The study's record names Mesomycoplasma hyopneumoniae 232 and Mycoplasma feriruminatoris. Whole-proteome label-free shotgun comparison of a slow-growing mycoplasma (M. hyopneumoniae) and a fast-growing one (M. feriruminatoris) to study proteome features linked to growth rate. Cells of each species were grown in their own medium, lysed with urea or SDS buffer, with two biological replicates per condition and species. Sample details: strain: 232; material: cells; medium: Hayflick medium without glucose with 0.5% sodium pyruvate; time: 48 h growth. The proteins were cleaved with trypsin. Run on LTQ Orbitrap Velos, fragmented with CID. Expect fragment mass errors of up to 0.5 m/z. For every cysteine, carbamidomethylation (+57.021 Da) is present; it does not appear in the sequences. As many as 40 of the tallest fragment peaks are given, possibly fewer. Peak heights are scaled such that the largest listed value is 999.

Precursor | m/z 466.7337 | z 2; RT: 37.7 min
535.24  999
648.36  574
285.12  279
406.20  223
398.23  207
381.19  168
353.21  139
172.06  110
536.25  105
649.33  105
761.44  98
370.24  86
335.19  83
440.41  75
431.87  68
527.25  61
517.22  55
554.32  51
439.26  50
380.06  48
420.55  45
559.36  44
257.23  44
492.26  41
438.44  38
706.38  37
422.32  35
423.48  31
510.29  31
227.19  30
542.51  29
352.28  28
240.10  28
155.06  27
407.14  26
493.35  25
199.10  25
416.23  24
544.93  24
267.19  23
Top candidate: GNLIEACR
Confidence: 0.99
Modified residues: only the fixed ones; Molecular formula: C37H65N13O13S; Theoretical neutral mass: 931.4546 Da; Bond coverage: 5 of 7; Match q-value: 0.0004; Source protein: nicotinate phosphoribosyltransferase (mhp408, Q600P7); Species: Mesomycoplasma hyopneumoniae
Assignments: 155.06 [b2-NH3] | 172.06 [b2] | 257.23 [a3] | 267.19 [b3-H2O] | 285.12 [b3] | 335.19 [y2] | 370.24 [a4] | 381.19 [b4-NH3 or y6++] | 398.23 [b4] | 406.20 [y3] | 407.14 [y3 isotope] | 510.29 [b5-NH3] | 517.22 [y4-H2O] | 527.25 [b5] | 535.24 [y4] | 536.25 [y4 isotope] | 648.36 [y5] | 649.33 [y5 isotope] | 761.44 [y6]